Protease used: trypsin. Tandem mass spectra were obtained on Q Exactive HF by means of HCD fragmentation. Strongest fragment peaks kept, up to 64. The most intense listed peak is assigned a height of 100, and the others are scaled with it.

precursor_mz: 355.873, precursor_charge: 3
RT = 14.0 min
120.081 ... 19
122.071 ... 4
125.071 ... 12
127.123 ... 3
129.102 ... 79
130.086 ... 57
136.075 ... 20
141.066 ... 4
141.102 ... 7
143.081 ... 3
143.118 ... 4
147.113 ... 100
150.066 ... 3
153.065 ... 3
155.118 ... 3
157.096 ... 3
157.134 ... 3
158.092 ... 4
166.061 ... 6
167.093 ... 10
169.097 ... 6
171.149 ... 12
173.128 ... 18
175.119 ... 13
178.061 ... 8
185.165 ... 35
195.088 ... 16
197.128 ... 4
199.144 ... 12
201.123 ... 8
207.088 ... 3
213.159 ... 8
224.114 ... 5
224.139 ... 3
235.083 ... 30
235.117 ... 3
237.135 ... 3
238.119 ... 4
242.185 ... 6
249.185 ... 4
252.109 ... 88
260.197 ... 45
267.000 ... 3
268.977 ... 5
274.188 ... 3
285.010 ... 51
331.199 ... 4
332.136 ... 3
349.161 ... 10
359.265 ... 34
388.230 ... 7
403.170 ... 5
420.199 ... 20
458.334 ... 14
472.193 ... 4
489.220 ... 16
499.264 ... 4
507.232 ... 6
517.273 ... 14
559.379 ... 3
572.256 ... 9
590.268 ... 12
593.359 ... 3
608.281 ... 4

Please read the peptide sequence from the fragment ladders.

Precursor (3+) at m/z 355.873: neutral mass 1064.597 Da.

y series (read from the C-terminus; start 19.018, water plus a proton):
y1 147.113: +128.095 = K
y2 260.197: +113.084 = L/I
y3 359.265: +99.068 = V
y4 458.334: +99.069 = V
y5 559.379: +101.045 = T
From the final y ion to the whole peptide (MH+): 506.23 = residues not identified by this step

The b ladder begins at 1.007 (a proton) and is read from the N-terminus:
b2 252.109: +251.102 = a gap (could be H + N, in either order)
b3 349.161: +97.052 = P
b4 420.199: +71.038 = A
b5 507.232: +87.033 = S
b6 608.281: +101.049 = T

Combined: {251.102}PASTVVLK. These steps give only the mass of each gap. L is written for L/I.

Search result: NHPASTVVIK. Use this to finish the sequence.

The gap of 251.102 is NH, calculated 251.102.
Peptide mass: 1064.598 Da (calculated).

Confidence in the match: 99%
Matched peaks:
129.102 y1-H2O
130.086 y1-NH3
141.102 int PA-CO
147.113 y1
169.097 int PA
171.149 int VV-CO
173.128 int TV-CO
185.165 int VI-CO
199.144 int VV
201.123 int TV
213.159 int VI
224.114 a2
235.083 b2-NH3
235.117 int HP
242.185 y2-H2O
252.109 b2
260.197 y2
332.136 b3-NH3
349.161 b3
359.265 y3
403.170 b4-NH3
420.199 b4
458.334 y4
489.220 b5-H2O
507.232 b5
559.379 y5
590.268 b6-H2O
608.281 b6